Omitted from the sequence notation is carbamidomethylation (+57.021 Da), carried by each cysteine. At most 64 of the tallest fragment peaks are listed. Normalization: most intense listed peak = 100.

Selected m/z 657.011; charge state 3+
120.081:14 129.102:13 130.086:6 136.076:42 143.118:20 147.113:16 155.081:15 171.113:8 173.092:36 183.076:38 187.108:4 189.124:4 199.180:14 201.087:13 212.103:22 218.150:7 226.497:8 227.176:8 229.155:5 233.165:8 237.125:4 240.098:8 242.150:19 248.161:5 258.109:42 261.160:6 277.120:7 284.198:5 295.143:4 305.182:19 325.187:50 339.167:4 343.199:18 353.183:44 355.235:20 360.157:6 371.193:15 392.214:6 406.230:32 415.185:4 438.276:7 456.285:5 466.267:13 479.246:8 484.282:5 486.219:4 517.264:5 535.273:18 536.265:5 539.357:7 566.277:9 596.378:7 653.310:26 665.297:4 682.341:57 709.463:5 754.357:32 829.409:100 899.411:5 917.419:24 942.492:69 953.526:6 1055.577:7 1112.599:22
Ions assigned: 147.113 -> y1, 248.161 -> y2, 392.214 -> y4, 479.246 -> y5, 566.277 -> y6, 653.310 -> y7, 754.357 -> y8, 917.419 -> y9, 227.176 -> b2, 355.235 -> b3, 539.357 -> b5, 596.378 -> b6, 709.463 -> b7, 953.526 -> b9, 129.102 -> y1-H2O, 130.086 -> y1-NH3, 899.411 -> y9-H2O, 199.180 -> a2, 242.150 -> int(LAG), 415.185 -> int(GIED), 136.076 -> immonium Y
Peptide candidates:
- LLQLAGIEDVYTSSSGSTK (0.98)
Mods: none
Formula: C85H141N21O32
Calculated monoisotopic mass: 1968.0052 Da
Matched intensity: 27%
Cleavages seen: 14 of 18
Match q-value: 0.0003
Measured neutral mass: 1968.011 Da
Order taken from the database: L4-A5, E8-D9, G16-S17
Likely interfering peptide: EAGLLFFETSAK [z=2] - 201.087 -> b2, 218.150 -> y2, 258.109 -> b3, 305.182 -> y3, 371.193 -> b4, 406.230 -> y4, 535.273 -> y5, 682.341 -> y6, 829.409 -> y7, 942.492 -> y8, 1055.577 -> y9, 1112.599 -> y10

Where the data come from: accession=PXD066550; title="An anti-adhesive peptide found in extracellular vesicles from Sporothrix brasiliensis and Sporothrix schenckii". organism=Sporothrix sp. Protease: trypsin. MS instrument: Orbitrap Exploris 480 | fragmentation: HCD.